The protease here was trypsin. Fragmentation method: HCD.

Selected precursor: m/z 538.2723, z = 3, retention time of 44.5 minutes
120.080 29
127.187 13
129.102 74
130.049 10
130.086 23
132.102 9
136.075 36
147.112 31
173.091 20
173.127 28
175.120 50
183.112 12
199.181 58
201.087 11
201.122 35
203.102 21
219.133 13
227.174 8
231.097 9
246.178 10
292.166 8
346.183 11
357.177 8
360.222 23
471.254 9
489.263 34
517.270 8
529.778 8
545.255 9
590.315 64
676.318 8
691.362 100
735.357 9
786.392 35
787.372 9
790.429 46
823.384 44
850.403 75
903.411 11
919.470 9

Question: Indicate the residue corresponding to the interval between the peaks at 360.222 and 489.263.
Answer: The observed gap, 129.041, agrees with the residue mass of glutamate (E), 129.043.

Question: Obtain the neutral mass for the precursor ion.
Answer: 1611.795 Da, where the mass equals 3 times (m/z − 1.00728).

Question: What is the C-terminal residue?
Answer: Lysine, written K.

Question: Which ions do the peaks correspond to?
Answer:
* 147.112 = y1 +K
* 246.178 = y2 +V
* 360.222 = y3 +N
* 489.263 = y4 +E
* 590.315 = y5 +T
* 691.362 = y6 +T
* 346.183 = y6²⁺
* 790.429 = y7 +V
* 919.470 = y8 +E
* 292.166 = b2 +YK
* 823.384 = b7
* 129.102 = y1-H2O
* 130.086 = y1-NH3
* 471.254 = y4-H2O
* 676.318 = b6-H2O
* 173.091 = AE-CO internal
* 173.127 = VT-CO internal
* 183.112 = VT-H2O internal
* 201.087 = AE internal
* 201.122 = VT internal
* 203.102 = TT internal
* 231.097 = ET internal
* 136.075 = immonium Y

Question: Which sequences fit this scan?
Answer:
#1 YKAETTEVTTENVK | 99%

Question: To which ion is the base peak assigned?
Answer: The peak at m/z 691.362 is y6: the last 6 residues (TTENVK), charge 1+.

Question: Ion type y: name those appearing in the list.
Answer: y1, y2, y3, y4, y5, y6, y7 and y8.

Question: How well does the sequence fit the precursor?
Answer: Using the theoretical m/z of 538.2737, one obtains an error of -2.5 ppm.